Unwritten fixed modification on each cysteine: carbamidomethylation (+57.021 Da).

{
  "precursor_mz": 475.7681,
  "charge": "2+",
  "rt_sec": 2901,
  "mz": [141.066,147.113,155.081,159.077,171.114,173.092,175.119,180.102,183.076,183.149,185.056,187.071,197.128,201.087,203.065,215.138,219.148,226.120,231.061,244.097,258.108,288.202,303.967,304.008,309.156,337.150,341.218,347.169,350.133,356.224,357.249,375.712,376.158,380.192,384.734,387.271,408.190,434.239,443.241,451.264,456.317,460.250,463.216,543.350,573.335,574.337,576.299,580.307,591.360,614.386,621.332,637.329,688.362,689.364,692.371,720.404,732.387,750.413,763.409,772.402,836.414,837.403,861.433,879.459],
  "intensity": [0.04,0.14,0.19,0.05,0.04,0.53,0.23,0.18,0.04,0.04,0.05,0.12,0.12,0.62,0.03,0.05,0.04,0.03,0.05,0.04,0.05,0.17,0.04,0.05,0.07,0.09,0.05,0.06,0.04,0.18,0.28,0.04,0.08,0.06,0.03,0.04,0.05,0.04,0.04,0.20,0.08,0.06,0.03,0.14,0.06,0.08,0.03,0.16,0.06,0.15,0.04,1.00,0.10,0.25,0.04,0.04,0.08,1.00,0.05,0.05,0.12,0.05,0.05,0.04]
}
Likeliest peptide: [Gln->pyro-Glu]-QAGPASVPLK [very strong, 99%]
Modified residues: cyclisation to pyroglutamate on the N-terminus
Calculated mass: 949.5233 Da
Matched intensity: 19%
Bonds covered: 7 of 9
Explained peaks:
m/z 147.113: y1
m/z 357.249: y3
m/z 456.317: y4
m/z 543.350: y5
m/z 614.386: y6
m/z 356.224: y7^2
m/z 384.734: y8^2
m/z 183.076: b2
m/z 337.150: b4
m/z 408.190: b5
m/z 155.081: a2
m/z 309.156: a4
m/z 380.192: a5

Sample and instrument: Sample source (organism): Bos taurus. Experimental condition: material: hypothalamic arcuate nucleus. Digest: trypsin. For these measurements the instrument was Q Exactive HF and fragmentation was done by HCD.